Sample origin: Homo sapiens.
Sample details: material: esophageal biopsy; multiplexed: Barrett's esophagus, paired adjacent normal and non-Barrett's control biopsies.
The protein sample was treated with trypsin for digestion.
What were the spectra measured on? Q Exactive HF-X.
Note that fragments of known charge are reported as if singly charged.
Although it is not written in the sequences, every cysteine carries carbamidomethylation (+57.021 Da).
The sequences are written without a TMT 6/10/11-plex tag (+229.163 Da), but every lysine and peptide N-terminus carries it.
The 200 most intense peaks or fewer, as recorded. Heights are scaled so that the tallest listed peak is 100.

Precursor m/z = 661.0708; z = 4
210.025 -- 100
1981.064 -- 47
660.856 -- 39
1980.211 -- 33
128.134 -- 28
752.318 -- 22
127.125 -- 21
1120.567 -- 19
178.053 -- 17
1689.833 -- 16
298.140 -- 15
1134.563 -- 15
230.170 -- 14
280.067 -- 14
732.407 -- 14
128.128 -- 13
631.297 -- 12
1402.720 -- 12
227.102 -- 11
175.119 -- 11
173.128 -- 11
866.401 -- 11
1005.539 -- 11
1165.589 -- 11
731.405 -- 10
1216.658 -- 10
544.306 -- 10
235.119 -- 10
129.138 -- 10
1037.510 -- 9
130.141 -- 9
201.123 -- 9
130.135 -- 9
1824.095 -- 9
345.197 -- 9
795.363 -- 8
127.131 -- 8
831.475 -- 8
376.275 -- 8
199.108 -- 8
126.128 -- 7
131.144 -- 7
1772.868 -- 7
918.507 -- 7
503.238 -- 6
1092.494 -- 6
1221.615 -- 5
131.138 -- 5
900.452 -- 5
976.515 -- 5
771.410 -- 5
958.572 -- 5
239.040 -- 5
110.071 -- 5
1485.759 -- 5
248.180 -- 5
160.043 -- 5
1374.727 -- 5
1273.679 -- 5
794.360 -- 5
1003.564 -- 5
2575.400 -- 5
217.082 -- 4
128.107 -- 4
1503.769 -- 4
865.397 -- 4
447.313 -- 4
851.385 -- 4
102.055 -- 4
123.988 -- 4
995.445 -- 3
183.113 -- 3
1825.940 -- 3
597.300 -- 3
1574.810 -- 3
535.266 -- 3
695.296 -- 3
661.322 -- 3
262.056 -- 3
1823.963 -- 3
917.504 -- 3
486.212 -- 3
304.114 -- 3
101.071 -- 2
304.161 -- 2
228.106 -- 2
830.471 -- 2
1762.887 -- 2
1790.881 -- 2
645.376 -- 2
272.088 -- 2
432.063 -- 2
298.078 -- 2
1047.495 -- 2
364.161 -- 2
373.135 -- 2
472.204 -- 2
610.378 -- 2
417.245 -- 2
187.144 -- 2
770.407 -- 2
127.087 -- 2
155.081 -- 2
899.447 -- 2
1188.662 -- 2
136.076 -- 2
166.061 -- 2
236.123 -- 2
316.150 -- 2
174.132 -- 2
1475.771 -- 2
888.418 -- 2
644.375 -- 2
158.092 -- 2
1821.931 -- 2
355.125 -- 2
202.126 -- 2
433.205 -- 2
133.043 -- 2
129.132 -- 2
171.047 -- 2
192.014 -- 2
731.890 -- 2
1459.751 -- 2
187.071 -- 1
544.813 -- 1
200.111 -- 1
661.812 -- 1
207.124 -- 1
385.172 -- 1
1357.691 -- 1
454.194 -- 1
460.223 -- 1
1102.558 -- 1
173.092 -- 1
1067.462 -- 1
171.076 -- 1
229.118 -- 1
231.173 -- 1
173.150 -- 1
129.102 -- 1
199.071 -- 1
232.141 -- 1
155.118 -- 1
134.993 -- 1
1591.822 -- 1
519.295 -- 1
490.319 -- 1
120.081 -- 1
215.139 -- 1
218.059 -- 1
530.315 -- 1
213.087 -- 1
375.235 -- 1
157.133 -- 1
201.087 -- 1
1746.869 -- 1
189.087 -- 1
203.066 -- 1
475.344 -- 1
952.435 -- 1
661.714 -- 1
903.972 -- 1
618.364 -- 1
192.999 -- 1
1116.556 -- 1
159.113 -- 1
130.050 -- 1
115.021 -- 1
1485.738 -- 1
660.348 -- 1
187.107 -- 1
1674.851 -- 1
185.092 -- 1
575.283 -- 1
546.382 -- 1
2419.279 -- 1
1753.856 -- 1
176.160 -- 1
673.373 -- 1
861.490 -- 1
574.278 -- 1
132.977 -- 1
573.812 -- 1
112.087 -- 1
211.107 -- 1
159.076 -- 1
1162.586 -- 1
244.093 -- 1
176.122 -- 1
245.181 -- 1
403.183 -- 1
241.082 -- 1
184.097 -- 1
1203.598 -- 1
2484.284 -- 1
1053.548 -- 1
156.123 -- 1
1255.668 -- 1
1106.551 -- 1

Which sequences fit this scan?
  AGNEKEEGETADTVGCCSLR (almost certain, 99%)

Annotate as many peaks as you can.
102.06 = imm E | 112.09 = imm R-NH3 | 126.13 = reporter | 127.13 = reporter | 127.13 = reporter | 128.13 = reporter | 128.13 = reporter | 129.13 = reporter | 129.14 = reporter | 130.14 = reporter | 130.14 = reporter | 131.14 = reporter | 131.14 = reporter | 133.04 = imm C(cam) | 158.09 = y1-NH3 | 175.12 = y1 | 176.12 = y1+i | 230.17 = tag ion | 231.17 = tag ion+i | 375.24 = y3 | 535.27 = y4 | 544.31 = b6^2 | 695.30 = y5 | 752.32 = y6 | 851.39 = y7 | 952.44 = y8 | 958.57 = b5 | 1067.46 = y9 | 1188.66 = a7 | 1216.66 = b7 | 1255.67 = b8-H2O | 1273.68 = b8 | 1374.73 = a9 | 1402.72 = b9 | 1475.77 = a10 | 1485.76 = b10-H2O | 1503.77 = b10 | 1574.81 = b11 | 1689.83 = b12 | 1762.89 = a13 | 1772.87 = b13-H2O | 1790.88 = b13

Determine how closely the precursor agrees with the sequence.
The error is +0.6 ppm relative to the theoretical m/z of 661.0704.

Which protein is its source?
DNA topoisomerase 1 (TOP1, P11387), residues 489 to 508.